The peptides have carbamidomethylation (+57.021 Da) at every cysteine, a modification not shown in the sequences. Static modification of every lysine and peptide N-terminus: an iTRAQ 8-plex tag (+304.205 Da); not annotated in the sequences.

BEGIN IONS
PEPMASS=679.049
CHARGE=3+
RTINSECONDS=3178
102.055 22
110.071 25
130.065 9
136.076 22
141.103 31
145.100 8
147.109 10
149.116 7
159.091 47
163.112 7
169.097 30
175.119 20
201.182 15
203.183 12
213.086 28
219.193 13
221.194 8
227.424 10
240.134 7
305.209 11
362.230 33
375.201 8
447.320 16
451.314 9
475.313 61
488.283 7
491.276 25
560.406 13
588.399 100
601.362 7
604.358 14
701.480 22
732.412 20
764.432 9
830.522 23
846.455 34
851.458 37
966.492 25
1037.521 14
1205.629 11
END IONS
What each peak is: 102.055: immonium E, 136.076: immonium Y, 141.103: int. PA-CO, 169.097: int. PA, 175.119: y1, 240.134: int. PAA, 305.209: tag ion, 362.230: b1, 375.201: y3, 447.320: a2, 475.313: b2, 488.283: y4, 560.406: a3, 588.399: b3, 601.362: y5, 701.480: b4, 764.432: y6, 830.522: b5, 851.458: y7, 966.492: y8, 1037.521: y9, 1205.629: y11
Sequence: GLLIEPAAN[Deamidated]SYLLAER
ID confidence: 0.99
Calculated mass: 2034.1304 Da; Explained intensity: 64%; Bonds covered: 13 of 15; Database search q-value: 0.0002; Measured neutral mass: 2034.125 Da

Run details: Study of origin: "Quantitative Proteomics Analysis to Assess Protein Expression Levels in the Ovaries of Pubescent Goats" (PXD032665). Derived from Capra hircus. Proteins were cut into peptides with trypsin. The instrument used was Q Exactive HF.